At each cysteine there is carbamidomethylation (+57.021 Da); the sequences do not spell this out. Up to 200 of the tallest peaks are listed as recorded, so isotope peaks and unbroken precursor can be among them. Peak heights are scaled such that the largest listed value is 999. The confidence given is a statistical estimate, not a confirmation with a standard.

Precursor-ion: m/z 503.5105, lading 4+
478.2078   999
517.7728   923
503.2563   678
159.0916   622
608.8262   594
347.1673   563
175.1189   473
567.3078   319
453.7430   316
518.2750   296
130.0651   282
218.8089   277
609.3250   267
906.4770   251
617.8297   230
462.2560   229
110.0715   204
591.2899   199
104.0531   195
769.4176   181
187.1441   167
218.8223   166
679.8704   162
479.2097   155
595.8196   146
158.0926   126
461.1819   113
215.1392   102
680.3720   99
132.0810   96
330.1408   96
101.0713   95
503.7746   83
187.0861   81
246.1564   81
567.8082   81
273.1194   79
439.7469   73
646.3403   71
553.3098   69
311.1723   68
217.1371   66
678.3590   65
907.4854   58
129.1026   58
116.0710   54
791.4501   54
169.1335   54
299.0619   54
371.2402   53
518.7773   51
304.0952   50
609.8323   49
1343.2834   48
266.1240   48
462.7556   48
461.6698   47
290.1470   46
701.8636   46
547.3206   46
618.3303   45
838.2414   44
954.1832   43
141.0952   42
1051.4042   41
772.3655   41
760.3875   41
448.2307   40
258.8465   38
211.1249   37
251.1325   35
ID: TLRPETAHQVTWLMGDR
ID confidence: 99%
Not ruled out: n/a
Molecular formula: C87H139N27O26S
Monoisotopic mass: 2010.0105 Da
Matched intensity: 69%
Bond coverage: 13 of 16
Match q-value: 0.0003
Precursor neutral mass: 2010.013 Da
Annotated peaks:
| m/z | ion |
|---|---|
| 101.0713 | Imm-Q |
| 104.0531 | Imm-M |
| 110.0715 | Imm-H |
| 158.0926 | y1-NH3 |
| 159.0916 | Imm-W |
| 175.1189 | y1 |
| 187.1441 | a2 |
| 215.1392 | b2 |
| 266.1240 | internal-HQ |
| 273.1194 | y2-NH3 |
| 290.1470 | y2 |
| 304.0952 | internal-MGD |
| 330.1408 | y3-NH3 |
| 347.1673 | y3 |
| 371.2402 | b3 |
| 453.7430 | b8^2 |
| 461.1819 | y4-NH3 |
| 478.2078 | y4 |
| 479.2097 | y4 isotope |
| 517.7728 | b9^2 |
| 518.2750 | b9^2 isotope |
| 518.7773 | b9^2 2nd isotope |
| 567.3078 | b10^2 |
| 567.8082 | b10^2 isotope |
| 591.2899 | y5 |
| 608.8262 | b11-H2O^2 |
| 609.3250 | b11-H2O^2 isotope |
| 609.8323 | b11-H2O^2 2nd isotope |
| 617.8297 | b11^2 |
| 618.3303 | b11^2 isotope |
| 701.8636 | b12-H2O^2 |
| 769.4176 | b7 |
| 772.3655 | y13^2 |
| 906.4770 | b8 |
| 907.4854 | b8 isotope |

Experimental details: Proteins were cut into peptides with trypsin. Tandem mass spectra were obtained on Q Exactive by means of HCD fragmentation.